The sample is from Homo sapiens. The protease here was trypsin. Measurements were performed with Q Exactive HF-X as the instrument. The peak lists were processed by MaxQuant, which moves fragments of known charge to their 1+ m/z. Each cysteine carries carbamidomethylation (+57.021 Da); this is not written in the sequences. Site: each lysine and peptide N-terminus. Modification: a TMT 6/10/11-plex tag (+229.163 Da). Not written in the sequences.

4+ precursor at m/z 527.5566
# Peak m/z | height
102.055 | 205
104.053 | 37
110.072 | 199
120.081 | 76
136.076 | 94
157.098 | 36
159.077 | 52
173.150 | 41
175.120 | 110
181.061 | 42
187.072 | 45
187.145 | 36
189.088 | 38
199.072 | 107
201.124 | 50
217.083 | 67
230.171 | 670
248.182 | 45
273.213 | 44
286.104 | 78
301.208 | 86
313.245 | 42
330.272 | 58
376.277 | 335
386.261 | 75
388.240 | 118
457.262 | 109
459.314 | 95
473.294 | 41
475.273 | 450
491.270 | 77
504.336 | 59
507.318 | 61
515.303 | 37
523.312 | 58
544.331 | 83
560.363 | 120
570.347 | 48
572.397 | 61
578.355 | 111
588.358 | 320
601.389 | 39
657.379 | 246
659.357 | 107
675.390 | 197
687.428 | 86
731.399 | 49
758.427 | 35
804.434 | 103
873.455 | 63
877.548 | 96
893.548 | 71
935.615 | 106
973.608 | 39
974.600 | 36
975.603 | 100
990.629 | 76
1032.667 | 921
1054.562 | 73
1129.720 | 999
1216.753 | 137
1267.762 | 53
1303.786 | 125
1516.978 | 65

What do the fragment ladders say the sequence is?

The precursor sits at m/z 527.5566 with charge 4+, so the neutral mass is 2106.197 Da.

y ions read from the C-terminal end; the starting point is water plus a proton (19.018):
y1 376.277: +357.259 = K(+229.16)
y2 507.318: +131.041 = M
y3 578.355: +71.037 = A
y4 935.615: +357.260 = K(+229.16)
y5 1032.667: +97.052 = P
y6 1129.720: +97.053 = P
y7 1216.753: +87.033 = S
y8 1303.786: +87.033 = S
What is left from the last y ion to MH+: 803.42 = a stretch that the mass alone does not identify

b series from the N-terminal end, starting value H+ (1.007):
b1 301.208: +300.201 = A with the terminal +229.16
b2 388.240: +87.032 = S
b3 475.273: +87.033 = S
b4 588.358: +113.085 = L/I
b5 675.390: +87.032 = S
b6 804.434: +129.044 = E

The matching sequence is ASSLSESSPPKAMK, which has a calculated mass of 2106.196 Da. Note that the steps do not separate L from I.

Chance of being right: 99%
Fragment matches: y6 1129.720, y5 1032.667, whole tag 230.171, b3 475.273, y1 376.277, b4 588.358, b5-H2O 657.379, imm(E) 102.055, b5 675.390, y7 1216.753, y8 1303.786, a4 560.363, b2 388.240, y3 578.355, b3-H2O 457.262, int. SE-H2O 199.072, y4 935.615, b6 804.434, b1 301.208, int. SE 217.083, b7-H2O 873.455, y2 507.318, int. SL 201.124, b4-H2O 570.347, a1 273.213, int. SE-CO 189.088, imm(M) 104.053